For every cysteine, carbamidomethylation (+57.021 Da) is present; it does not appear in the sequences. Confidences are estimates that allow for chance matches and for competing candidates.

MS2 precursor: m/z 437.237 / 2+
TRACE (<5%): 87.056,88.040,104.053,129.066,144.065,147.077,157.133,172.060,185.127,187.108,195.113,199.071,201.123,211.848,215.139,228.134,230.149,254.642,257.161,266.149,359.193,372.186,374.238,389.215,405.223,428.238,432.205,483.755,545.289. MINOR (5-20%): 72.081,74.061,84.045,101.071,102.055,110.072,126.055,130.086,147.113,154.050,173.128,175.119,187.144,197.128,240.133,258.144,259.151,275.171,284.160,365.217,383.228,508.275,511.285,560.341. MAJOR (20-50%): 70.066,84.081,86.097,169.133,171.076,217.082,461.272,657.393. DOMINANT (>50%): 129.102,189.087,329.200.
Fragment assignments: 147.113 (y1); 275.171 (y2); 374.238 (y3); 461.272 (y4); 560.341 (y5); 657.393 (y6); 329.200 (y6^2); 217.082 (b2); 129.102 (y1-H2O); 130.086 (y1-NH3); 257.161 (y2-H2O); 258.144 (y2-NH3); 199.071 (b2-H2O); 189.087 (a2); 169.133 (int PV-CO); 187.108 (int VS); 197.128 (int PV); 228.134 (int VQ); 266.149 (int PVS-H2O); 284.160 (int PVS); 383.228 (int PVSV); 511.285 (int PVSVQ); 70.066 (immonium P); 72.081 (immonium V); 84.045 (immonium E-H2O); 84.081 (immonium K-NH3); 101.071 (immonium Q); 102.055 (immonium E)
Likeliest peptide: SEPVSVQK (prob. 99%)
Modifications: none | Measured neutral mass: 872.459 Da

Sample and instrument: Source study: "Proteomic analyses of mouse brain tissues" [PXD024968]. The sample was sourced from Mus musculus. Digestion of the proteins employed trypsin. Recorded with HCD fragmentation (instrument: Q Exactive HF).